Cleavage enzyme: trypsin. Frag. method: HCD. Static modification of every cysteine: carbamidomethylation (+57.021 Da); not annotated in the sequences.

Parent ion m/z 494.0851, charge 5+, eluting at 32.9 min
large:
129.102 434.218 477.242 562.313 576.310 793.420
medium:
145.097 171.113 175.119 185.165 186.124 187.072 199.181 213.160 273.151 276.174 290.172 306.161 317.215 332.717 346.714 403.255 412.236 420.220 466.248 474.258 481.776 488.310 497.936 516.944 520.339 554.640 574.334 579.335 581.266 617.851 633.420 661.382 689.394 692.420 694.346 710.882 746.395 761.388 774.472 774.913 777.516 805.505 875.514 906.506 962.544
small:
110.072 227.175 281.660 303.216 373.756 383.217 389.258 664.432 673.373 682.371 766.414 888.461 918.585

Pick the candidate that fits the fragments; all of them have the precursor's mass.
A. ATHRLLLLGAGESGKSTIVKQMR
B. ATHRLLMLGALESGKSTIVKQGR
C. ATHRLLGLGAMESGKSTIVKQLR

The answer is A.

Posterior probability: 99%
Fragment annotation:
* 110.072 = imm H
* 145.097 = a2
* 171.113 = internal LG
* 175.119 = y1
* 185.165 = internal IV-CO
* 186.124 = internal GK
* 187.072 = internal GE
* 199.181 = internal LL-CO
* 213.160 = internal IV
* 227.175 = internal LL
* 281.660 = y4++
* 290.172 = b5++
* 306.161 = y2
* 346.714 = b6++
* 403.255 = b7++
* 412.236 = y11+++
* 434.218 = y3
* 466.248 = b4
* 474.258 = y13+++
* 481.776 = y8++
* 488.310 = b9++
* 497.936 = y14+++
* 516.944 = y15+++
* 520.339 = internal HRLL
* 554.640 = y16+++
* 562.313 = y4
* 574.334 = y10++
* 579.335 = b5
* 617.851 = y11++
* 661.382 = y5
* 673.373 = y12-H2O++
* 682.371 = y12++
* 692.420 = b6
* 710.882 = y13++
* 746.395 = y14++
* 774.472 = y6
* 774.913 = y15++
* 805.505 = b7
* 875.514 = y7
* 918.585 = b8
* 962.544 = y8